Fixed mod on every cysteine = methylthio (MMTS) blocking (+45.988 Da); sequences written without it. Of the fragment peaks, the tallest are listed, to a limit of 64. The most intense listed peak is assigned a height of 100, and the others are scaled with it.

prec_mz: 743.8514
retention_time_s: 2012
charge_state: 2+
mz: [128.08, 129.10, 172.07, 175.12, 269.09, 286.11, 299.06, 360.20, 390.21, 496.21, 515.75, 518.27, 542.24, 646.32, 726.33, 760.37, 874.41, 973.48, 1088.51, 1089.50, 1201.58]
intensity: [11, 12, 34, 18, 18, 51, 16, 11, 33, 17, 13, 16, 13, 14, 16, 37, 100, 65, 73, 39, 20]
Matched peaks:
- y1 +R, 175.12
- y3 +SQ, 390.21
- y4 +Q, 518.27
- y5 +Q, 646.32
- y6 +N, 760.37
- y7 +N, 874.41
- y8 +V, 973.48
- y9 +D, 1088.51
- y10 +L, 1201.58
- b2 +NG, 172.07
- b3 +N, 286.11
- b3-17, 269.09
- b5-18, 496.21
Likeliest peptide: NGNLDVNNQQSQR
Match probability: 0.99
Modifications: none
Formula: C57H95N23O24
Calculated mass: 1485.6920 Da
Explained intensity: 79%
Bond coverage: 10 of 12
Organism: Saccharomyces cerevisiae
Residues whose order the peaks leave open: N1-G2, S11-Q12

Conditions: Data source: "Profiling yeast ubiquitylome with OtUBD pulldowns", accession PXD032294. The biological source of the sample is Saccharomyces cerevisiae. Digest: trypsin. Note that the instrument was Q Exactive.